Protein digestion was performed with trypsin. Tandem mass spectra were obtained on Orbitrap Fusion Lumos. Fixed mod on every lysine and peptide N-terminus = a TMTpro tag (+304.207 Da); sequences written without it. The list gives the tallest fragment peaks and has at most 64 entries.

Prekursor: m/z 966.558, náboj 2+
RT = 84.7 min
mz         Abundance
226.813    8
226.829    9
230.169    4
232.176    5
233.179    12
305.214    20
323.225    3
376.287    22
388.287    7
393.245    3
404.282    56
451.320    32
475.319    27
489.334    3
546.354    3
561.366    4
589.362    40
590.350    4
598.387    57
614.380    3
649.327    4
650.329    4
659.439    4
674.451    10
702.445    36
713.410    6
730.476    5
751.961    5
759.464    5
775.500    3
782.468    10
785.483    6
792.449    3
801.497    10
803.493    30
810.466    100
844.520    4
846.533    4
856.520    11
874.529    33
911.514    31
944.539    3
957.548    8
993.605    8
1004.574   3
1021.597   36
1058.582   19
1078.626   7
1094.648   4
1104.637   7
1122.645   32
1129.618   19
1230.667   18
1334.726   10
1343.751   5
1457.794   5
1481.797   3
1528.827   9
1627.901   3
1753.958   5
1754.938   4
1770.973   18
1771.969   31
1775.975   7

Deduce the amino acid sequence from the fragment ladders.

Precursor: m/z 966.558; charge: 2+; neutral mass: 1931.101 Da.

y-ion ladder, read starting at the C-terminus, from H2O plus a proton (19.018):
y1 451.320: +432.302 = K(+304.21)
y2 598.387: +147.067 = F
y3 713.410: +115.023 = D
y4 810.466: +97.056 = P
y5 911.514: +101.048 = T
y6 1058.582: +147.068 = F
y7 1129.618: +71.036 = A
y8 1230.667: +101.049 = T
y9 1343.751: +113.084 = L/I
y10 1457.794: +114.043 = N
y11 1528.827: +71.033 = A
From the final y ion to the full peptide (MH+): 403.28 = V with the terminal +304.21

b series read N-terminus first; origin at a proton (1.007):
b1 404.282: +403.275 = V with the terminal +304.21
b2 475.319: +71.037 = A
b3 589.362: +114.043 = N
b4 702.445: +113.083 = L/I
b5 803.493: +101.048 = T
b6 874.529: +71.036 = A
b7 1021.597: +147.068 = F
b8 1122.645: +101.048 = T
b10 1334.726: +212.081 = possibly D + P (order not shown)
b11 1481.797: +147.071 = F
Remaining mass between the last b ion and MH+ - H2O: 432.30 = K(+304.21)

The peptide VANLTAFTPDFK is the match, with a theoretical mass of 1931.101 Da. The steps do not tell L from I, so the letters chosen there are not shown by the ladders.

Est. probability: 99%
Labelled peaks: 305.21 = whole tag; 376.29 = a1; 404.28 = b1; 451.32 = y1; 475.32 = b2; 561.37 = a3; 589.36 = b3; 598.39 = y2; 674.45 = a4; 702.45 = b4; 713.41 = y3; 775.50 = a5; 785.48 = b5-H2O; 792.45 = y4-H2O; 803.49 = b5; 810.47 = y4; 846.53 = a6; 856.52 = b6-H2O; 874.53 = b6; 911.51 = y5; 957.55 = precursor-H2O++; 993.61 = a7; 1004.57 = b7-NH3; 1021.60 = b7; 1058.58 = y6; 1094.65 = a8; 1104.64 = b8-H2O; 1122.65 = b8; 1129.62 = y7; 1230.67 = y8; 1334.73 = b10; 1343.75 = y9; 1457.79 = y10; 1481.80 = b11; 1528.83 = y11